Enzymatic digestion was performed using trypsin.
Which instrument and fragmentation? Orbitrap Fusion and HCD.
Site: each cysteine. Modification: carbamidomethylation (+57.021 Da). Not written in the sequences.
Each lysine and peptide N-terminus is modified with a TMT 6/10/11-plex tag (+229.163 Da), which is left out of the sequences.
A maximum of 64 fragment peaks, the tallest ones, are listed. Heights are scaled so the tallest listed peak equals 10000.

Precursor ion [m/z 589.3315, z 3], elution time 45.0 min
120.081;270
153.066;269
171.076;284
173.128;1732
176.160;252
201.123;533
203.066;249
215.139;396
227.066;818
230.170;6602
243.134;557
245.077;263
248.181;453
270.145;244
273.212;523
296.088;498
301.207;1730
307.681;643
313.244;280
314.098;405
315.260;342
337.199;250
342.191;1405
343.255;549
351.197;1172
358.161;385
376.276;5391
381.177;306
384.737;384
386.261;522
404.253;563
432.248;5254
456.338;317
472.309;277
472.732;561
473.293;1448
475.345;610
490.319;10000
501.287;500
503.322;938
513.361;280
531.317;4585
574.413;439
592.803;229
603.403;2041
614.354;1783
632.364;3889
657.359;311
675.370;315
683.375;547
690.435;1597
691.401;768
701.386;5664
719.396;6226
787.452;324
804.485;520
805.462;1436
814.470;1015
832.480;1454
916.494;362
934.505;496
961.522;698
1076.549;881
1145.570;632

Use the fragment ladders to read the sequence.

The precursor at m/z 589.3315 with charge 3+ has a neutral mass of 1764.973 Da.

y series | from C-terminus | start H2O + H+ (19.018):
y1 376.276: +357.258 = K(+229.16)
y2 490.319: +114.043 = N
y3 603.403: +113.084 = L/I
y4 690.435: +87.032 = S
y5 805.462: +115.027 = D
y6 934.505: +129.043 = E
From the end of the y ladder to the whole peptide (MH+): 831.47 = a gap, not read here

b-ion series, N-terminus onward, starting at 1.007 (a proton):
b1 301.207: +300.200 = A with the terminal +229.16
b2 432.248: +131.041 = M
b3 531.317: +99.069 = V
b4 632.364: +101.047 = T
b5 719.396: +87.032 = S
b6 832.480: +113.084 = L/I
b7 961.522: +129.042 = E
b8 1076.549: +115.027 = D

Sequence matched: AMVTSLEDSLNK (theoretical mass 1764.970 Da). Telling L from I takes more than these masses.

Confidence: very high
Annotated peaks:
| m/z | ion |
|---|---|
| 376.276 | y1 |
| 490.319 | y2 |
| 603.403 | y3 |
| 690.435 | y4 |
| 805.462 | y5 |
| 934.505 | y6 |
| 301.207 | b1 |
| 432.248 | b2 |
| 531.317 | b3 |
| 632.364 | b4 |
| 719.396 | b5 |
| 832.480 | b6 |
| 961.522 | b7 |
| 1076.549 | b8 |
| 472.309 | y2-18 |
| 473.293 | y2-17 |
| 787.452 | y5-18 |
| 916.494 | y6-18 |
| 614.354 | b4-18 |
| 701.386 | b5-18 |
| 814.470 | b6-18 |
| 1145.570 | b9-18 |
| 273.212 | a1 |
| 404.253 | a2 |
| 503.322 | a3 |
| 691.401 | a5 |
| 804.485 | a6 |
| 173.128 | int VT-28 |
| 201.123 | int VT |
| 203.066 | int DS |
| 215.139 | int LE-28 |
| 227.066 | int ED-18 |
| 243.134 | int LE |
| 245.077 | int ED |
| 358.161 | int LED |
| 230.170 | intact tag |